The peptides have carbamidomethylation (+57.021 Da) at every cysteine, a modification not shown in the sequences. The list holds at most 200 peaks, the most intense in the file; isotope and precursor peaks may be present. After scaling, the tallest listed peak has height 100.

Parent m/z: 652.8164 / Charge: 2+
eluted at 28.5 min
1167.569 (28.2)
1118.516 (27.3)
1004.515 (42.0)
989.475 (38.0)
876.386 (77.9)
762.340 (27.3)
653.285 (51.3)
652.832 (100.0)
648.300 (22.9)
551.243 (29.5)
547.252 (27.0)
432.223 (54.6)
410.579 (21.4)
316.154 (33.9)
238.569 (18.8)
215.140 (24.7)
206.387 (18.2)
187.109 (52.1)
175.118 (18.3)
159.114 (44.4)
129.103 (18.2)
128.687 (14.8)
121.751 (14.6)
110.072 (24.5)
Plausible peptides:
1. SVEINNTDAEGR - 99%
Modified residues: none
Calculated monoisotopic mass: 1303.6004 Da
Precursor mass error: +13.7 ppm
Backbone bonds with an ion: 8 of 11
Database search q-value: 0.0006
Annotation:
175.118 y1
432.223 y4
547.252 y5
648.300 y6
762.340 y7
876.386 y8
989.475 y9
1118.516 y10
187.109 b2
316.154 b3
551.243 y10-NH3++
159.114 a2

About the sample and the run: Proteins were proteolysed with trypsin. Mass spectrometer: Orbitrap Fusion Lumos. Fragmentation method: HCD.